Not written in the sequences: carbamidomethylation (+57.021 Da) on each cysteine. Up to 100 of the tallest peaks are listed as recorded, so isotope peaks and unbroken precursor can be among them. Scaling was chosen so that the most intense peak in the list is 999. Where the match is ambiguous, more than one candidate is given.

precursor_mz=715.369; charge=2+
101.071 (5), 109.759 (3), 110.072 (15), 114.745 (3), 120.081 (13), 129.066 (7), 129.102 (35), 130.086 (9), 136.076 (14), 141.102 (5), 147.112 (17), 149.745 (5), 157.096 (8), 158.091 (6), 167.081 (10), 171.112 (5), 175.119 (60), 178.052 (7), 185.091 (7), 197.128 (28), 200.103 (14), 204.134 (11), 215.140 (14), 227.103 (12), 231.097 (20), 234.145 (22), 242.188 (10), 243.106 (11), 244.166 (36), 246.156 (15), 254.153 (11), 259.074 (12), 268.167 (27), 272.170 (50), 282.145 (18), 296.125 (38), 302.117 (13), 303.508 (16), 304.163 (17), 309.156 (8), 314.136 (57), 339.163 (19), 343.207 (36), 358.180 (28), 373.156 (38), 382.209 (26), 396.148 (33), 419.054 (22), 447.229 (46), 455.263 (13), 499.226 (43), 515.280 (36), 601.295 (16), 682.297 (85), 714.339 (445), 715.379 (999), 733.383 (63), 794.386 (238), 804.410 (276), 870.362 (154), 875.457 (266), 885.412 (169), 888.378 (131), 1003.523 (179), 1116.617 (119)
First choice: PSELQAAATSVEAR [near certain, 99%]
Intensity explained: 27%
Bond coverage: 8 of 13
Source protein: Mitochondrial NADH:ubiquinone oxidoreductase 16 kDa subunit (CHLRE_08g378050v5, Q6QAY0)
Residues: 104-117
What each peak is:
101.071	Imm-Q
157.096	a(2)
158.091	y(1)-NH3
167.081	b(2)-H2O
175.119	y(1)
185.091	b(2)
200.103	int. QA
246.156	y(2)
296.125	b(3)-H2O
314.136	b(3)
733.383	y(7)
804.410	y(8)
875.457	y(9)
1003.523	y(10)
1116.617	y(11)

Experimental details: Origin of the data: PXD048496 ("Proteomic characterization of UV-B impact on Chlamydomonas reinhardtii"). Sample from Chlamydomonas reinhardtii. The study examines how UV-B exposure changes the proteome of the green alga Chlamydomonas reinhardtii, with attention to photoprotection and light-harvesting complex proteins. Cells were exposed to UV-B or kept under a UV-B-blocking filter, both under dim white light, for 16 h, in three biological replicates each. Proteins were cut into peptides with trypsin. The spectra were recorded on Q Exactive HF.